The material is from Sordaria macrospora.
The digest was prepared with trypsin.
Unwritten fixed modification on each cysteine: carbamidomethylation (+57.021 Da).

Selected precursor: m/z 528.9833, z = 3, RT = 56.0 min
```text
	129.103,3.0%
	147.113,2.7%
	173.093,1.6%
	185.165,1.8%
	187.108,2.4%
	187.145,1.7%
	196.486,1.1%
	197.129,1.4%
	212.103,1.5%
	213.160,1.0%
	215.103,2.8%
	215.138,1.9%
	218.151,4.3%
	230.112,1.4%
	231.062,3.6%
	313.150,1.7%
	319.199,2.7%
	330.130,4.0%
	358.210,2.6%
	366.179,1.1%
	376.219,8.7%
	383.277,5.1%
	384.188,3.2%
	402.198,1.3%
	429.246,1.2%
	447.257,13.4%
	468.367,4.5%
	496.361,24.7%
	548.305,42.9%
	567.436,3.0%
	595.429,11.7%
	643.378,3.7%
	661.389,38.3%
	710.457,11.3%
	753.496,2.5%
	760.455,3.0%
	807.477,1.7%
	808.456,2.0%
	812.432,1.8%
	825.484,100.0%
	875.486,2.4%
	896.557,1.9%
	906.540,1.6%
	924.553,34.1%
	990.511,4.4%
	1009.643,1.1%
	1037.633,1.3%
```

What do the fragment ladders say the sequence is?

From precursor m/z 528.9833 and charge 3+, the neutral mass comes to 1583.928 Da.

y ladder, read from the C-terminal end, beginning with water plus a proton (19.018):
y1 147.113: +128.095 = K
y2 218.151: +71.038 = A
y3 319.199: +101.048 = T
y4 376.219: +57.020 = G
y5 447.257: +71.038 = A
y6 548.305: +101.048 = T
y7 661.389: +113.084 = L/I
y8 760.455: +99.066 = V
y9 875.486: +115.031 = D
y10 990.511: +115.025 = D
Beyond the last y ion, up to the whole peptide (MH+): 594.42 = a gap, left open

Series: b; read from: N-terminus; start: a proton (1.007):
b(n) 383.277: +382.270 = a gap, left open
b(n) 496.361: +113.084 = L/I
b(n) 595.429: +99.068 = V
b(n) 710.457: +115.028 = D
b(n) 825.484: +115.027 = D
b(n) 924.553: +99.069 = V
b(n) 1037.633: +113.080 = L/I

These steps get as far as [382.270]LVDDVLTAGTAK, leaving the gaps open. Each L may be isoleucine.

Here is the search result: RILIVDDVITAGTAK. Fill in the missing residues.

The gap of 382.270 is RIL, calculated 382.269.
Its calculated mass is 1583.925 Da, and the precursor gives 1583.928.

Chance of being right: 99%
Fragment assignments:
147.113  y1 +K
218.151  y2 +A
319.199  y3 +T
376.219  y4 +G
447.257  y5 +A
548.305  y6 +T
661.389  y7 +I
760.455  y8 +V
875.486  y9 +D
990.511  y10 +D
383.277  b3 +RIL
496.361  b4 +I
595.429  b5 +V
710.457  b6 +D
825.484  b7 +D
924.553  b8 +V
1037.633  b9 +I
129.103  y1-18
358.210  y4-18
429.246  y5-18
643.378  y7-18
807.477  b7-18
808.456  b7-17
906.540  b8-18
468.367  a4
567.436  a5
896.557  a8
1009.643  a9
173.093  int. TA
185.165  int. IV-28
187.108  int. VD-28
187.145  int. IT-28
197.129  int. IT-18
212.103  int. TAG-18
213.160  int. IV
215.103  int. VD
215.138  int. IT
230.112  int. TAG
231.062  int. DD
330.130  int. VDD